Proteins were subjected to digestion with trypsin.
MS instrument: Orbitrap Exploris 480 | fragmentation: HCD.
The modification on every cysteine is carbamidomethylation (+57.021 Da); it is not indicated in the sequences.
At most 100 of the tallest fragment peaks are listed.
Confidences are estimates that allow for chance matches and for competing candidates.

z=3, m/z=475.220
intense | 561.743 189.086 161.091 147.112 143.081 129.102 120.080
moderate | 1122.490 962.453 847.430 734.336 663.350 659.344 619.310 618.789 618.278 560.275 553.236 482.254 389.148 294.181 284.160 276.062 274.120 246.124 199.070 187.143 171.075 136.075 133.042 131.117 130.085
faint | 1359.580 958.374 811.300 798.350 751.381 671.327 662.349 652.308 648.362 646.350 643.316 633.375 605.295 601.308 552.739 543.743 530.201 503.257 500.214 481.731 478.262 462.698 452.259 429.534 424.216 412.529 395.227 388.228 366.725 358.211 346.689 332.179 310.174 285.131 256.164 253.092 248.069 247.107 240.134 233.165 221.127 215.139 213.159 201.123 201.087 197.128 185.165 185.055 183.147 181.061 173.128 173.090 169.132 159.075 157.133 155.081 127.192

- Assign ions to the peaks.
  y1 = 147.11, y2 = 294.18, y3 = 395.23, y4 = 482.25, y5 = 619.31, y6 = 734.34, y7 = 847.43, y7²⁺ = 424.22, y8 = 962.45, y8²⁺ = 481.73, y9 = 1122.49, y9²⁺ = 561.74, y10²⁺ = 618.28, y10³⁺ = 412.53, b2 = 189.09, y1-H2O = 129.10, y1-NH3 = 130.09, y5-H2O = 601.31, y9-H2O²⁺ = 552.74, y9-NH3²⁺ = 553.24, b2-H2O = 171.08, b3-H2O = 284.16, b8-H2O²⁺ = 462.70, a2 = 161.09, int(TL-CO) = 187.14, int(TL-H2O) = 197.13, int(TL) = 215.14, int(LC-CO) = 246.12, int(CD-CO) = 248.07, int(DH) = 253.09, int(LC) = 274.12, int(CD) = 276.06, int(LCD) = 389.15, F immonium = 120.08, C(cam) immonium = 133.04

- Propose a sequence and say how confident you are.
  1. STLCDLDHSTFK (high, 99%)